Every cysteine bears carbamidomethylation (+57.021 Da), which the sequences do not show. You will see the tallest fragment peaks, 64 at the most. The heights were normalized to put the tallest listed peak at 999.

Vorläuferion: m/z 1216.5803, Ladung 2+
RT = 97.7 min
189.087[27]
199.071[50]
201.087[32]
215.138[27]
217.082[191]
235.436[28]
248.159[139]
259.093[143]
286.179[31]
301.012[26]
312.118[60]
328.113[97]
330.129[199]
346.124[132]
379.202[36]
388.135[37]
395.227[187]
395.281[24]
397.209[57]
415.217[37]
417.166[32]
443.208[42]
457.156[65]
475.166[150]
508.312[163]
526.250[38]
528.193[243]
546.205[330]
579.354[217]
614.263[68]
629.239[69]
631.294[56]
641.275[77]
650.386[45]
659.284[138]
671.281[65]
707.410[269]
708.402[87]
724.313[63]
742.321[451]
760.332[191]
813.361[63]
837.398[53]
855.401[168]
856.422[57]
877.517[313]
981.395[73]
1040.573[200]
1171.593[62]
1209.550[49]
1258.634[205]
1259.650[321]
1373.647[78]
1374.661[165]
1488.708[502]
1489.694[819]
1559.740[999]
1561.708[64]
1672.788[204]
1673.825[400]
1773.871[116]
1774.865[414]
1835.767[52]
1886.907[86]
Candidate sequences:
#1 SEEEALTLAN(deam)DSMYGLGAALFTK (very weak, 30%)
#2 none of these (moderate, 70%)
Fragment ions:
189.087[27] a2
199.071[50] b2-H2O
201.087[32] EA internal
215.138[27] LT internal
217.082[191] b2
235.436[28] n/a
248.159[139] y2
259.093[143] EE internal
286.179[31] n/a
301.012[26] n/a
312.118[60] EEA-H2O internal
328.113[97] b3-H2O
330.129[199] EEA internal
346.124[132] b3
379.202[36] n/a
388.135[37] EEE internal
395.227[187] y3
395.281[24] n/a
397.209[57] n/a
415.217[37] EALT internal
417.166[32] n/a
443.208[42] n/a
457.156[65] b4-H2O
475.166[150] b4
508.312[163] y4
526.250[38] n/a
528.193[243] b5-H2O
546.205[330] b5
579.354[217] y5
614.263[68] n/a
629.239[69] n/a
631.294[56] a6
641.275[77] b6-H2O
650.386[45] y6
659.284[138] b6
671.281[65] n/a
707.410[269] y7
708.402[87] n/a
724.313[63] n/a
742.321[451] b7-H2O
760.332[191] b7
813.361[63] n/a
837.398[53] n/a
855.401[168] b8-H2O
856.422[57] n/a
877.517[313] y9
981.395[73] n/a
1040.573[200] y10
1171.593[62] n/a
1209.550[49] n/a
1258.634[205] y12
1259.650[321] n/a
1373.647[78] n/a
1374.661[165] n/a
1488.708[502] y14
1489.694[819] n/a
1559.740[999] y15
1561.708[64] n/a
1672.788[204] n/a
1673.825[400] n/a
1773.871[116] y17
1774.865[414] n/a
1835.767[52] n/a
1886.907[86] n/a

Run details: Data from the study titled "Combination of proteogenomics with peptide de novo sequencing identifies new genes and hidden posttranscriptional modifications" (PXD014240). The specimen is from Sordaria macrospora. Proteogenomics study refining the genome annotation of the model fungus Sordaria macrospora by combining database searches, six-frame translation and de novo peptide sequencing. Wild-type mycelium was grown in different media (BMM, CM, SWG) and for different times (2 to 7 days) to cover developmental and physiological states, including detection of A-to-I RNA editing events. Recorded for this sample: strain: R19027 (wild type); genotype: wild type; genome: PRJNA391581; material: mycelium; time: 7 days; medium: BMM liquid medium; method: trypsin digestion, pH 8. Enzyme used for proteolysis: trypsin.